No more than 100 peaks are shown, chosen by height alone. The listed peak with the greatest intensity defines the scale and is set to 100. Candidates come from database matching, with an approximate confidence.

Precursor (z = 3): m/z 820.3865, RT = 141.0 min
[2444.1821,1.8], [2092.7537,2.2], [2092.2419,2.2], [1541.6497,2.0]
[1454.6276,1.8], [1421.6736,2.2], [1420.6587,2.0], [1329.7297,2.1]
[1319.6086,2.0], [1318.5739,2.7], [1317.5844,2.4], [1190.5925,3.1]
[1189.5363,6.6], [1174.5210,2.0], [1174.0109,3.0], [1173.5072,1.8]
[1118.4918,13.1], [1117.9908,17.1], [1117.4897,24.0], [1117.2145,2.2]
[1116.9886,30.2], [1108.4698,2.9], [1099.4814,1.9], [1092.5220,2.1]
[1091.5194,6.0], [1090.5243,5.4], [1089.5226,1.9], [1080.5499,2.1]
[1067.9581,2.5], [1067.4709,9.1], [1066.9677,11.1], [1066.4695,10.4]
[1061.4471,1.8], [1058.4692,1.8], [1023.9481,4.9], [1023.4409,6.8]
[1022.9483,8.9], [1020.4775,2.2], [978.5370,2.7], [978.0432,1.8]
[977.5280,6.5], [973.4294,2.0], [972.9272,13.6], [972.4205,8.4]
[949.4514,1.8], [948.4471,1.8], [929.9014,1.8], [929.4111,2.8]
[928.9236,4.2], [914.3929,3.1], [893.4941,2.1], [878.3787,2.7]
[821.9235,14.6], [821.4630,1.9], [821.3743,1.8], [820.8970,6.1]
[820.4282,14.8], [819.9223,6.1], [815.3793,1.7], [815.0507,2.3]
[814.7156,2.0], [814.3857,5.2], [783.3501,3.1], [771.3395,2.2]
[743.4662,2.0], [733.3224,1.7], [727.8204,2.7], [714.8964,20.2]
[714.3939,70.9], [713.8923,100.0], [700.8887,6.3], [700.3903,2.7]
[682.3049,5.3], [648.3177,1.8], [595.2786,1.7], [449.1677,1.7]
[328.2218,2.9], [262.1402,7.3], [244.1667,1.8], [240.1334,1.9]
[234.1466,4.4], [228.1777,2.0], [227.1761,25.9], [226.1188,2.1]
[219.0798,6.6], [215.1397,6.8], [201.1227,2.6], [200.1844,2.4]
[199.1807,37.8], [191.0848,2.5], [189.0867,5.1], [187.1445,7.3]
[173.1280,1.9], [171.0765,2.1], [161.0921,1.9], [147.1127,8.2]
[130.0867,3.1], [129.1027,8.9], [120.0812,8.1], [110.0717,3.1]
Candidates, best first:
1. LLTSTSTDVSHQQFMTSGFEDK: high
Calculated monoisotopic mass: 2458.1322 Da | Precursor mass error: +2.2 ppm | Bond coverage: 18 of 21 | Taxon: Homo sapiens | Observed mass: 2458.138 Da
What each peak is: 110.07 (immonium H), 120.08 (immonium F), 129.10 (y1-H2O), 130.09 (y1-NH3), 147.11 (y1), 161.09 (int. TS-CO), 171.08 (int. TS-H2O), 187.14 (int. LT-CO), 189.09 (int. TS), 199.18 (a2), 200.18 (a2 iso1), 215.14 (int. LT), 227.18 (b2), 228.18 (b2 iso1), 262.14 (y2), 328.22 (b3), 449.17 (int. GFED), 595.28 (y5), 682.30 (y6), 727.82 (y12^2+), 771.34 (y13^2+), 783.35 (y7), 814.39 (p-H2O^3+), 814.72 (p-H2O^3+ iso1), 815.05 (p-H2O^3+ iso2), 815.38 (p-H2O^3+ iso3), 878.38 (y15^2+), 914.39 (y8), 928.92 (y16^2+), 972.42 (y17^2+), 972.93 (y17^2+ iso1), 973.43 (y17^2+ iso2), 1022.95 (y18^2+), 1023.44 (y18^2+ iso1), 1023.95 (y18^2+ iso2), 1061.45 (y9), 1066.47 (y19^2+), 1066.97 (y19^2+ iso1), 1067.47 (y19^2+ iso2), 1108.47 (y20-NH3^2+), 1116.99 (y20^2+), 1117.49 (y20^2+ iso1), 1117.99 (y20^2+ iso2), 1118.49 (y20^2+ iso3), 1173.51 (y21^2+), 1174.01 (y21^2+ iso1), 1174.52 (y21^2+ iso2), 1189.54 (y10), 1317.58 (y11), 1454.63 (y12), 1541.65 (y13)

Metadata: The sample derives from Homo sapiens. Recorded for this sample: material: cell line; strain: TOV112DR. Proteins were proteolysed with trypsin. MS/MS fragmentation: HCD.